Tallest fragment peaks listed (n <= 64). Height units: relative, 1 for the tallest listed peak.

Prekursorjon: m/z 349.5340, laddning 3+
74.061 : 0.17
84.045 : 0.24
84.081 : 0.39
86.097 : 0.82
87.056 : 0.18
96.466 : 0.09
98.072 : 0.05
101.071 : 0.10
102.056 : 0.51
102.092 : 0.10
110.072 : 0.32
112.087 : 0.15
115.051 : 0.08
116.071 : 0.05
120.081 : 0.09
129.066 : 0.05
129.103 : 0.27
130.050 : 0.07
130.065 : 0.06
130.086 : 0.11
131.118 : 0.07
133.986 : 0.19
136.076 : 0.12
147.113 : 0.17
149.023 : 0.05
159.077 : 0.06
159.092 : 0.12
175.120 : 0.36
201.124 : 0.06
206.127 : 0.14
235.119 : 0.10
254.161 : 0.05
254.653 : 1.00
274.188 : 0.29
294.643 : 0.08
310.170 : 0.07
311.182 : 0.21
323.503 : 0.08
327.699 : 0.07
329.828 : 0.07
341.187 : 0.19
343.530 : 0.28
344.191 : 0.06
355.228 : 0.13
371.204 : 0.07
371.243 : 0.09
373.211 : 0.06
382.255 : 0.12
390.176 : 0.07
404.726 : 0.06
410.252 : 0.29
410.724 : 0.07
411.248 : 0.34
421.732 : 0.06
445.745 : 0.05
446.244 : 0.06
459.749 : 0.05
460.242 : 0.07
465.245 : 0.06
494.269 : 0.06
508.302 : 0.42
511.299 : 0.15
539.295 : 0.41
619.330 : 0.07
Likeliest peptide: RPGVEPHVR - 99%
Modifications: none
Molecular formula: C45H75N17O12
Calculated monoisotopic mass: 1045.5781 Da
Precursor mass error: +2.0 ppm
Explained intensity: 53%
Cleavages seen: 8 of 8
Source protein: Ubiquitin carboxyl-terminal hydrolase 7 (WBGene00108366, A0A2A6D180)
Protein's organism: Pristionchus pacificus
Measured neutral mass: 1045.580 Da
Order not shown by the fragments: none
Fragment matches: imm. E-H2O (84.045), imm. E (102.056), imm. H (110.072), imm. R-NH3 (112.087), y1 (175.120), y3 2+ (206.127), int PH (235.119), b2 (254.161), y4 2+ (254.653), y2 (274.188), y5-H2O 2+ (310.170), b3 (311.182), parent-H2O 3+ (343.530), a4 (382.255), b4 (410.252), y3 (411.248), y8 2+ (445.745), y8 2+ isotope (446.244), y4 (508.302), a5 (511.299), b5 (539.295)

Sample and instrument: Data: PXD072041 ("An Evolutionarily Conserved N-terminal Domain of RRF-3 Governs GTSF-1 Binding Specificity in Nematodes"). The study covers Caenorhabditis briggsae and Pristionchus pacificus. Recorded for this sample: material: whole animals (gravid adults); genotype: wild type; treatment: IgG control (rabbit IgG); time: adult; extract: immunoprecipitation. The sample was digested using trypsin. Fragment spectra were generated by HCD and measured on Q Exactive Plus.